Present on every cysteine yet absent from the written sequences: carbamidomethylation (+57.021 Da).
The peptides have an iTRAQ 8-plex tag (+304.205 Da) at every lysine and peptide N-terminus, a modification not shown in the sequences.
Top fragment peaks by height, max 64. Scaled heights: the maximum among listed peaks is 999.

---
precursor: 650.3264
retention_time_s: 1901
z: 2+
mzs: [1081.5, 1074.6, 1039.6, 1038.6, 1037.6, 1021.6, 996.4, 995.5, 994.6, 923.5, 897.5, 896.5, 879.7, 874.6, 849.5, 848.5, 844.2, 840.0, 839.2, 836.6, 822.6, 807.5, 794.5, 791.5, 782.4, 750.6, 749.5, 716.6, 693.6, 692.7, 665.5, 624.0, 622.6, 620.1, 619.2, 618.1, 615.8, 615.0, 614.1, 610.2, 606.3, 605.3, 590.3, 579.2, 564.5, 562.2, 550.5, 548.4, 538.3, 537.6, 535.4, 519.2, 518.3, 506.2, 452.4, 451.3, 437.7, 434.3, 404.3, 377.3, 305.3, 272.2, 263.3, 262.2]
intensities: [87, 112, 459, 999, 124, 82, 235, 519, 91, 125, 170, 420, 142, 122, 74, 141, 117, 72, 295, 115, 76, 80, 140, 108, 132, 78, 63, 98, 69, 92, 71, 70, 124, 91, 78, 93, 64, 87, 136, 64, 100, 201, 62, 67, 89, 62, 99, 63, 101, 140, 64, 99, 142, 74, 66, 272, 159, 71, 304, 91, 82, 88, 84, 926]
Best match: VNFEEDSR (confident)
Modified residues: only the fixed ones
Chemical formula: C48[13C]7H86N15[15N]O20
Theoretical neutral mass: 1298.6409 Da
Error: -2.1 ppm
Matched intensity: 42%
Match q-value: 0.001
Source protein: Protein transport protein Sec31A (Sec31a, Q9Z2Q1)
Location: 478-485
Fragment ions: y2 at 262.2, y3 at 377.3, b1 at 404.3, y4 at 506.2, b2 at 518.3, b3 at 665.5, y6 at 782.4, b4 at 794.5, y7 at 896.5, y7 13C at 897.5, b5 at 923.5, b6-NH3 at 1021.6, b6 at 1038.6, b6 13C at 1039.6

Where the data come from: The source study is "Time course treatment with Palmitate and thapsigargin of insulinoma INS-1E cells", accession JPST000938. The sample was sourced from Rattus rattus. Experimental condition: material: INS-1E insulinoma cells; strain: INS-1E. enzyme=trypsin. Acquisition: CID on LTQ Orbitrap Velos. MS2 resolution: low (0.5 m/z tolerance).